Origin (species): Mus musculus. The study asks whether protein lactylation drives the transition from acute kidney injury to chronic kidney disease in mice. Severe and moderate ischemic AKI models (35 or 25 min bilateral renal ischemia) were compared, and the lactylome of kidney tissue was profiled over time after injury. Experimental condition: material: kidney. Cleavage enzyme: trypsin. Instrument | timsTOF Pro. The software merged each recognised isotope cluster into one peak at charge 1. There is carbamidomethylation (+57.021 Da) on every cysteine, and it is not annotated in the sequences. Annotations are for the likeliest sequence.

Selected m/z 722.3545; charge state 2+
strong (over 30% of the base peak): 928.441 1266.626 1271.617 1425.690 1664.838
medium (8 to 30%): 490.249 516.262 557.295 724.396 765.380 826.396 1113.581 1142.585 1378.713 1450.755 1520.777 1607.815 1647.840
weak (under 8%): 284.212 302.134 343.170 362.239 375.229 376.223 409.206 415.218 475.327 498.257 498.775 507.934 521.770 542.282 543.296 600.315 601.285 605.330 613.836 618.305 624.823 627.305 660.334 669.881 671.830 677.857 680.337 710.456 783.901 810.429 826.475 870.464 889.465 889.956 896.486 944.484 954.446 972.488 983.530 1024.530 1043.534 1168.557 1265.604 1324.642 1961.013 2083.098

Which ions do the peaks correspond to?
b3+ = 302.134; y3+ = 375.229; AEK[hydroxyisobutyryl] internal = 415.218; y4+ = 490.249; b4-H2O+ = 498.257; b4+ = 516.262; y5-NH3+ = 601.285; y5+ = 618.305; y9-H2O++ = 627.305; y10++ = 671.830; y6+ = 765.380; b6+ = 826.396; y7+ = 928.441; b7+ = 954.446; y8+ = 1142.585; b9+ = 1168.557; y9+ = 1271.617; y10-H2O+ = 1324.642

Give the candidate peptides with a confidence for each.
  TAEK[hydroxyisobutyryl]YFQDVEK [good]

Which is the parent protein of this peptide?
Trafficking protein particle complex subunit 12 (Trappc12, Q8K2L8), residues 660 to 670.